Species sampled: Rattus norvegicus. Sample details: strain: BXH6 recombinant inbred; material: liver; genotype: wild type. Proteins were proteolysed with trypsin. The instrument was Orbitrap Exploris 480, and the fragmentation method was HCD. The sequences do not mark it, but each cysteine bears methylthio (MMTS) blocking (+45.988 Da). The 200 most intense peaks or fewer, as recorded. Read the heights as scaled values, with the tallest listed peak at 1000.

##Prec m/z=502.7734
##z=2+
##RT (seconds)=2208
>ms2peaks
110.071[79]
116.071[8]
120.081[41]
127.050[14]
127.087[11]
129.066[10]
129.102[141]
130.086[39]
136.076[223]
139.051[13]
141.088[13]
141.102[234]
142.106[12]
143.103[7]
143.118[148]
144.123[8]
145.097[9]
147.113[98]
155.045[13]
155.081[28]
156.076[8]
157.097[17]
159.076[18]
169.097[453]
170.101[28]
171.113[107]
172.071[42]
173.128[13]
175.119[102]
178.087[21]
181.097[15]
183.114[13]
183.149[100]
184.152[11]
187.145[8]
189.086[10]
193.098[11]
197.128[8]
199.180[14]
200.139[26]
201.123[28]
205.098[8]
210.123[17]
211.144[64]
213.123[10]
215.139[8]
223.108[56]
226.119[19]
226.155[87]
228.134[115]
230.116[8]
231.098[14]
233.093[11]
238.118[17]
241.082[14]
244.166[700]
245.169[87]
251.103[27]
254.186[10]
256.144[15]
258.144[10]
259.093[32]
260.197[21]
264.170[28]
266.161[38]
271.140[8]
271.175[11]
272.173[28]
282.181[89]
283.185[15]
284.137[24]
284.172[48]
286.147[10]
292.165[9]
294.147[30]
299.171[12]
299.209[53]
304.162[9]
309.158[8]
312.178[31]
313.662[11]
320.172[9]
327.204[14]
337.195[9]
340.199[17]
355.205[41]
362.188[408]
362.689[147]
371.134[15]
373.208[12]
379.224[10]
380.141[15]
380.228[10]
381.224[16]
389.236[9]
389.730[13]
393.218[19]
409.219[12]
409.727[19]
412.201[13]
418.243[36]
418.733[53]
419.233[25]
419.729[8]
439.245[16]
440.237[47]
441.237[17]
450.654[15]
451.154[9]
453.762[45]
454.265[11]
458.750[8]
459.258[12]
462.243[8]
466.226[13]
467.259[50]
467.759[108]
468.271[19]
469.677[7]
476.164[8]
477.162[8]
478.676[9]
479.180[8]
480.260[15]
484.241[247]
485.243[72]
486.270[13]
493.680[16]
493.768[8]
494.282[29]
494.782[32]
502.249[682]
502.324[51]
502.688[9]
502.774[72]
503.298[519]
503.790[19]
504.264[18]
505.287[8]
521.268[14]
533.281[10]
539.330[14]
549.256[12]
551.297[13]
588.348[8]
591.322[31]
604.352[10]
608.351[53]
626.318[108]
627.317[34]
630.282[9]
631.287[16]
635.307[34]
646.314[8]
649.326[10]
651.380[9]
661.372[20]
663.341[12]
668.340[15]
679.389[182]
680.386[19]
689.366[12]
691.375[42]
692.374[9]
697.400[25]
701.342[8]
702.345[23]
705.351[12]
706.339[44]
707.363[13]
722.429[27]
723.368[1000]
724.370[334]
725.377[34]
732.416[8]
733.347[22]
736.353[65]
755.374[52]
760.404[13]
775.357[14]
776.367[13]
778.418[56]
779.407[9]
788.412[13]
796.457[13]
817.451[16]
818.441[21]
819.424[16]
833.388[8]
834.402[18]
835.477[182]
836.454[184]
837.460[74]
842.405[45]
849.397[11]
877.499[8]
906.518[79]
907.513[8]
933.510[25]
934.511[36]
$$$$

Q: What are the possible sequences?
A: APLPWQHR
Assignment confidence: 0.99

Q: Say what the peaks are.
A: y1 175.12 | y2 312.18 | y3 440.24 | y4 626.32 | y4²⁺ 313.66 | y5 723.37 | y5²⁺ 362.19 | y6 836.45 | y6²⁺ 418.73 | y7 933.51 | y7²⁺ 467.26 | b2 169.10 | b3 282.18 | y5-NH3 706.34 | y6-NH3 819.42 | b3-H2O 264.17 | a2 141.10 | a3 254.19 | p-H2O²⁺ 493.77 | p²⁺ 502.77 | PL-CO internal 183.15 | PL internal 211.14 | PW-CO internal 256.14 | PW internal 284.14 | PWQ internal 412.20 | PWQH internal 549.26 | Imm-H 110.07 | a2 iso1 142.11 | b2 iso1 170.10 | PL-CO internal iso1 184.15 | b3 iso1 283.19 | y5²⁺ iso1 362.69 | y6²⁺ iso1 419.23 | y3 iso1 441.24 | y4 iso1 627.32 | y5 iso1 724.37 | y5 iso2 725.38 | y6 iso1 837.46

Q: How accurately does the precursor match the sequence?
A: The deviation from the calculated m/z of 502.7749 is -2.9 ppm.